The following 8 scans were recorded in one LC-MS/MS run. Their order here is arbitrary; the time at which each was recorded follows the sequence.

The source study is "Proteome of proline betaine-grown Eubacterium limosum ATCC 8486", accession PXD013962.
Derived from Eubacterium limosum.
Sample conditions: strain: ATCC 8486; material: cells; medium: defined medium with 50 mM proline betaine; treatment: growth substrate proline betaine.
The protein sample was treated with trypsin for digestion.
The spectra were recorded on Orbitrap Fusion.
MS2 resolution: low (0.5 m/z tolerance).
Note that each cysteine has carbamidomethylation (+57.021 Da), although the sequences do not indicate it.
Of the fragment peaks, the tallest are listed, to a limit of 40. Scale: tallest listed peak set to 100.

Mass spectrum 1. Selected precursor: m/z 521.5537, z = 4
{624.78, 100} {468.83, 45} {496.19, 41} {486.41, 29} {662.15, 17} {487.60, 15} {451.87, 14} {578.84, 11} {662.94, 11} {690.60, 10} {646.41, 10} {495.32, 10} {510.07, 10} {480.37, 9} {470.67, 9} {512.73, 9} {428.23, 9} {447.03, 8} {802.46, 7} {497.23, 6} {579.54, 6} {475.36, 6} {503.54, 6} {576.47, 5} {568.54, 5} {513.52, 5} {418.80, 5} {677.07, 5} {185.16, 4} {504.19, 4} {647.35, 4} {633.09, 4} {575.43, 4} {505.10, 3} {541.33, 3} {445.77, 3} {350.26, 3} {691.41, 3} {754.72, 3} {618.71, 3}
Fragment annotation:
y(5): 575.43
y(6) +A: 646.41
y(9)^2 +HGV: 470.67
y(11)^2 +VP: 568.54
y(13)^2 +DE: 690.60
y(16)^3 +LLK: 578.84
y(17)^3 +H: 624.78
y(18)^3 +L: 662.15
b(3) +VLH: 350.26
b(5) +LL: 576.47
b(11)^3: 428.23
b(13)^3 +GV: 480.37
y(10)-H2O^2: 510.07
a(2): 185.16
y(6) 13C: 647.35
Hits:
- VLHLLKDEVPHGVAVEVTK: 0.99
Recorded at 25.6 min

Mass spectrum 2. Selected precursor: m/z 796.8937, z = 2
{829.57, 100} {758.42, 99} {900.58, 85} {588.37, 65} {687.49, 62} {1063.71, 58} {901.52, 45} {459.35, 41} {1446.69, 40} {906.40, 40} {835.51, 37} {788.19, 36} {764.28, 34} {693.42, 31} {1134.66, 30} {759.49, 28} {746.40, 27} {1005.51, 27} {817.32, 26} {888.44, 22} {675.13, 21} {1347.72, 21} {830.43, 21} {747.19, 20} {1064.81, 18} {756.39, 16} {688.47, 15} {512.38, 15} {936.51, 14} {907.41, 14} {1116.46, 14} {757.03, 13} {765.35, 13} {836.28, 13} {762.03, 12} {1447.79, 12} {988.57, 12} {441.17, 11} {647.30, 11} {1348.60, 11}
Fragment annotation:
y(4): 459.35
y(5) +E: 588.37
y(6) +V: 687.49
y(7) +A: 758.42
y(8) +A: 829.57
y(9) +A: 900.58
y(10) +Y: 1063.71
y(11) +A: 1134.66
b(6): 693.42
b(7) +A: 764.28
b(8) +A: 835.51
b(9) +A: 906.40
b(10) +V: 1005.51
b(14): 1446.69
b(4)-H2O: 441.17
b(5)-H2O: 512.38
b(7)-H2O: 746.40
b(8)-H2O: 817.32
b(9)-H2O: 888.44
b(11)-H2O: 1116.46
b(13) or y(13)-NH3: 1347.72
parent-H2O^2: 788.19
y(6) 13C: 688.47
y(7) 13C: 759.49
b(7) 13C: 765.35
y(8) 13C: 830.43
y(9) 13C: 901.52
b(9) 13C: 907.41
y(10) 13C: 1064.81
b(14) 13C: 1447.79
Hits:
- EVDDAYAAAVENVVK: 0.99
Recorded at 31.0 min

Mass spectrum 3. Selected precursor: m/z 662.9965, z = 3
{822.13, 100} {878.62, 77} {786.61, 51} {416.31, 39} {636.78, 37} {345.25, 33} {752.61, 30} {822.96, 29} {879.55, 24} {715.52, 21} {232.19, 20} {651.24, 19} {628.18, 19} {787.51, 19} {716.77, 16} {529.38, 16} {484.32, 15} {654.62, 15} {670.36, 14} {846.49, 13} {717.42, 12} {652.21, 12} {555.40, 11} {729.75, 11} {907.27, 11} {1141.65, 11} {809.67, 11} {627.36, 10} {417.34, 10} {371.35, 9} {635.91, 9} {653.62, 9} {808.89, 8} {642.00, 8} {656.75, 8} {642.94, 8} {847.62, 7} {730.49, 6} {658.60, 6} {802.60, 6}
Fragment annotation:
y(2) +GR: 232.19
y(3) +L: 345.25
y(4) +A: 416.31
y(5) +L: 529.38
y(6) +E: 658.60
y(7) +G: 715.52
y(8) +M: 846.49
y(15)^2: 752.61
y(16)^2 +I: 808.89
b(4): 371.35
b(5) +I: 484.32
b(6) +A: 555.40
b(7) +D: 670.36
b(12): 1141.65
b(13)^2 +M: 636.78
b(15)^2 +GE: 729.75
b(16)^2 +L: 786.61
b(17)^2 +A: 822.13
b(18)^2 +L: 878.62
b(19)^2 +G: 907.27
y(4) 13C: 417.34
y(8) 13C: 847.62
Hits:
- AGEIIADGPSTEMGELALGR: 0.99
Recorded at 32.2 min

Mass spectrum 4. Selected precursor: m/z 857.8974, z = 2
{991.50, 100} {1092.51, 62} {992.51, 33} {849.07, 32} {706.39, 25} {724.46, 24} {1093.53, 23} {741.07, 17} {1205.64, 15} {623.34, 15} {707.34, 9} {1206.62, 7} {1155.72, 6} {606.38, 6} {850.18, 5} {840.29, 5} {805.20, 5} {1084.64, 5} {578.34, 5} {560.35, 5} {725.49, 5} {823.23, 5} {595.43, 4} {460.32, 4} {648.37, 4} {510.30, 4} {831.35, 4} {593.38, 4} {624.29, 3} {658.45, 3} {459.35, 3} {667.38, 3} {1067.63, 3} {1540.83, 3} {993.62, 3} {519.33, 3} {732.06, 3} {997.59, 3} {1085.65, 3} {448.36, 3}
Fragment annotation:
y(3) +LCR: 448.36
y(4) +A: 519.33
y(5) +E: 648.37
y(8) +PMD: 991.50
y(9) +T: 1092.51
y(10) +L: 1205.64
y(11)^2 +Q: 667.38
y(12)^2 +F: 741.07
b(4): 510.30
b(5) +L: 623.34
b(6) +T: 724.46
b(9) +PMD: 1067.63
b(13): 1540.83
y(11)-H2O^2: 658.45
b(5)-NH3: 606.38
b(6)-H2O: 706.39
a(5): 595.43
parent-H2O^2: 849.07
b(5) 13C: 624.29
b(6) 13C: 725.49
y(8) 13C: 992.51
y(9) 13C: 1093.53
y(10) 13C: 1206.62
Hits:
- YAFQLTPMDEALCR: 0.99
Recorded at 33.2 min

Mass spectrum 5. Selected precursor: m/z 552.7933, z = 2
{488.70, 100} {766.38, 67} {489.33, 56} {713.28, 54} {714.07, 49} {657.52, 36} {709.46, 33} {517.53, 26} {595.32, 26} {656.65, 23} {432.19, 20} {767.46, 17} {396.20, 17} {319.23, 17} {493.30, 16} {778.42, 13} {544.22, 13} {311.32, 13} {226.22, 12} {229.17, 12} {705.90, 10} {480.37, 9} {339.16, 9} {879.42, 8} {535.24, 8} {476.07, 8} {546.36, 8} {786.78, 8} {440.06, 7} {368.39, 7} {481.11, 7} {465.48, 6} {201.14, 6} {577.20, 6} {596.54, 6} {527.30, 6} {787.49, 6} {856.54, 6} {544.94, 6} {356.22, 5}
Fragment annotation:
y(3) +SGR: 319.23
y(4) +L: 432.19
y(5) +Y: 595.32
y(6) +N: 709.46
y(7) +G: 766.38
y(8) +L: 879.42
y(9)^2 +P: 488.70
y(10)^2 +G: 517.53
b(3) +AGP: 226.22
b(4) +L: 339.16
b(5) +G: 396.20
y(5)-H2O: 577.20
b(6)-NH3: 493.30
b(9)-NH3: 856.54
y(7) 13C: 767.46
Hits:
- AGPLGNYLSGR: 0.99
Recorded at 25.9 min

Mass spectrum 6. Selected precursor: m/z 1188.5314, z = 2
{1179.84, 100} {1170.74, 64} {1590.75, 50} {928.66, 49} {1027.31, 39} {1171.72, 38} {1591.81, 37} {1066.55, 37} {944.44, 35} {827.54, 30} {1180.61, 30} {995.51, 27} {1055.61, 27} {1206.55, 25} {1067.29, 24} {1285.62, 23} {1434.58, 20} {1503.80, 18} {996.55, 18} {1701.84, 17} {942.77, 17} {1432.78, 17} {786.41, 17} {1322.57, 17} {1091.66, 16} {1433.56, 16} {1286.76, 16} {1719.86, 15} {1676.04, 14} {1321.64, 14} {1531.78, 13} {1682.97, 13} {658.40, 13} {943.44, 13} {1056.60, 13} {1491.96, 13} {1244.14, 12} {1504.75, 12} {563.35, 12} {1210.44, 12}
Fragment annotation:
y(5): 563.35
y(7) +TY: 827.54
y(8) +D: 942.77
y(9) +I: 1055.61
y(10) +D: 1170.74
y(11) +D: 1285.62
y(12) +F: 1432.78
y(13) +A: 1503.80
y(14) +S: 1590.75
y(16)^2 +HQ: 928.66
y(18)^2 +YL: 1066.55
b(5): 658.40
b(6) +Q: 786.41
b(8) +SA: 944.44
b(9) +F: 1091.66
b(10) +D: 1206.55
b(11) +D: 1321.64
b(12) +I: 1434.58
y(15)-NH3: 1701.84
b(13)-H2O: 1531.78
parent-H2O^2: 1179.84
y(9) 13C: 1056.60
y(10) 13C: 1171.72
y(11) 13C: 1286.76
y(13) 13C: 1504.75
y(14) 13C: 1591.81
Hits:
- EDYLHQSAFDDIDTYSSLEK: 0.99
Recorded at 31.9 min

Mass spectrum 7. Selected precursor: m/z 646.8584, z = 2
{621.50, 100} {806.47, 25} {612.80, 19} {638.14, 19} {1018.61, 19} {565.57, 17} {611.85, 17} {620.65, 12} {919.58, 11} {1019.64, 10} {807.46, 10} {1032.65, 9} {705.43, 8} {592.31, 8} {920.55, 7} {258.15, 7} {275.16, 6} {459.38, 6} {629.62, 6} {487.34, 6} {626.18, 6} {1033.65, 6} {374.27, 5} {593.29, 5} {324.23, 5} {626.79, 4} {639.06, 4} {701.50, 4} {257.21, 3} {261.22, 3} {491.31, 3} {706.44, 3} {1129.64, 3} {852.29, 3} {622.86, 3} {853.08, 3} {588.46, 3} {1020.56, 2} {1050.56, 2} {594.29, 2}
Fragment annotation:
y(2) +QK: 275.16
y(4) +TD: 491.31
y(5) +T: 592.31
y(6) +L: 705.43
y(7) +T: 806.47
y(8) +L: 919.58
y(9) +L: 1032.65
y(10)^2 +P: 565.57
b(2) +YP: 261.22
b(3) +L: 374.27
b(4) +L: 487.34
b(5) +T: 588.46
b(6) +L: 701.50
b(9) +TTD: 1018.61
y(2)-H2O: 257.21
y(2)-NH3: 258.15
a(4): 459.38
parent-H2O^2: 638.14
y(6) 13C: 706.44
y(7) 13C: 807.46
y(8) 13C: 920.55
b(9) 13C: 1019.64
y(9) 13C: 1033.65
Hits:
- YPLLTLTTDQK: 0.99
Recorded at 29.0 min

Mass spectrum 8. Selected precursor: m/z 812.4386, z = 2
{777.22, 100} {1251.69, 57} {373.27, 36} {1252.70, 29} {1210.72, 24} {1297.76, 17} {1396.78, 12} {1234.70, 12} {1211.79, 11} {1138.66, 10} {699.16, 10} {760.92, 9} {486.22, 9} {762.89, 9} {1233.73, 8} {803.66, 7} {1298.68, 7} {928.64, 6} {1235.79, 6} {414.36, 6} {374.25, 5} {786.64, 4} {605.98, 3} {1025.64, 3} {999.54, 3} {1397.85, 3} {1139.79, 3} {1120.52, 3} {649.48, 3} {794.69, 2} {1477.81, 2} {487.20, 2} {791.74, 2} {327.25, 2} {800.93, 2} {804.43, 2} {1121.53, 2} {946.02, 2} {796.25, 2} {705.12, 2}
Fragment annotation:
y(3) +PEK: 373.27
y(4) +I: 486.22
y(8): 928.64
y(9) +A: 999.54
y(11) +PN: 1210.72
y(11)^2: 605.98
y(12) +S: 1297.76
y(12)^2: 649.48
y(13) +V: 1396.78
y(13)^2: 699.16
y(14)^2 +Q: 762.89
b(3) +VQV: 327.25
b(11): 1138.66
b(12) +I: 1251.69
b(14) +PE: 1477.81
b(11)-H2O: 1120.52
b(12)-H2O: 1233.73
b(12)-NH3: 1234.70
parent-H2O^2: 803.66
y(3) 13C: 374.25
y(4) 13C: 487.20
b(11) 13C: 1139.79
y(11) 13C: 1211.79
b(12)-NH3 13C: 1235.79
b(12) 13C: 1252.70
y(12) 13C: 1298.68
y(13) 13C: 1397.85
Hits:
- VQVSPNATQNVIPEK: 0.99
Recorded at 23.7 min